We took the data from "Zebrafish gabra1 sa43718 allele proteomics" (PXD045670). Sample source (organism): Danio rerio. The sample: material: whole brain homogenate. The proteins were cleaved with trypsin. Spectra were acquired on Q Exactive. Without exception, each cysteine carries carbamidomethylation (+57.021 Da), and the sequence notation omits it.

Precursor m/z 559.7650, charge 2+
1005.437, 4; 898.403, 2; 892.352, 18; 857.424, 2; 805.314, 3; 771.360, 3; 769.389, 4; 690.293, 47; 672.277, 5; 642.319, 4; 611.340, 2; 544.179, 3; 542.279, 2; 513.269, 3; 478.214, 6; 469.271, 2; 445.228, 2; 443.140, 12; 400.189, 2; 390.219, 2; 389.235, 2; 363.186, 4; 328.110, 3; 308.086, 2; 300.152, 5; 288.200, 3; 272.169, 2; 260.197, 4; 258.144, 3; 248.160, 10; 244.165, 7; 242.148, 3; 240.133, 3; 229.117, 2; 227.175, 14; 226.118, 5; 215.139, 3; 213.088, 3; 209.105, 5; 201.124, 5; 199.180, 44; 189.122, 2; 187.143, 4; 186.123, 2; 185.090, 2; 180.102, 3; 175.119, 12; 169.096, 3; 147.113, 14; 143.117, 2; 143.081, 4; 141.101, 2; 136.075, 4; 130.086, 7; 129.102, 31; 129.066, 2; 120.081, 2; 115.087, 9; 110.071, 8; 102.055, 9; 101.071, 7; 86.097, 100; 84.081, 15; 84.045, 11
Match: ILSDPDDDTK
Confidence: very strong
Modified residues: none | Monoisotopic mass: 1117.5139 Da | Error: +1.4 ppm | Species: Danio rerio
Annotated peaks:
1005.437, 4 [y9]; 898.403, 2 [?]; 892.352, 18 [y8]; 857.424, 2 [?]; 805.314, 3 [y7]; 771.360, 3 [?]; 769.389, 4 [?]; 690.293, 47 [y6]; 672.277, 5 [y6-H2O]; 642.319, 4 [?]; 611.340, 2 [?]; 544.179, 3 [?]; 542.279, 2 [?]; 513.269, 3 [?]; 478.214, 6 [y4]; 469.271, 2 [?]; 445.228, 2 [?]; 443.140, 12 [internal DPDD]; 400.189, 2 [?]; 390.219, 2 [?]; 389.235, 2 [?]; 363.186, 4 [y3]; 328.110, 3 [?]; 308.086, 2 [?]; 300.152, 5 [?]; 288.200, 3 [?]; 272.169, 2 [?]; 260.197, 4 [?]; 258.144, 3 [?]; 248.160, 10 [y2]; 244.165, 7 [?]; 242.148, 3 [?]; 240.133, 3 [?]; 229.117, 2 [?]; 227.175, 14 [b2]; 226.118, 5 [?]; 215.139, 3 [?]; 213.088, 3 [internal DP]; 209.105, 5 [?]; 201.124, 5 [internal LS]; 199.180, 44 [a2]; 189.122, 2 [?]; 187.143, 4 [?]; 186.123, 2 [?]; 185.090, 2 [internal DP-CO]; 180.102, 3 [?]; 175.119, 12 [?]; 169.096, 3 [?]; 147.113, 14 [y1]; 143.117, 2 [?]; 143.081, 4 [?]; 141.101, 2 [?]; 136.075, 4 [?]; 130.086, 7 [y1-NH3]; 129.102, 31 [y1-H2O]; 129.066, 2 [?]; 120.081, 2 [?]; 115.087, 9 [?]; 110.071, 8 [?]; 102.055, 9 [?]; 101.071, 7 [?]; 86.097, 100 [Imm-L/I]; 84.081, 15 [Imm-K-NH3]; 84.045, 11 [?]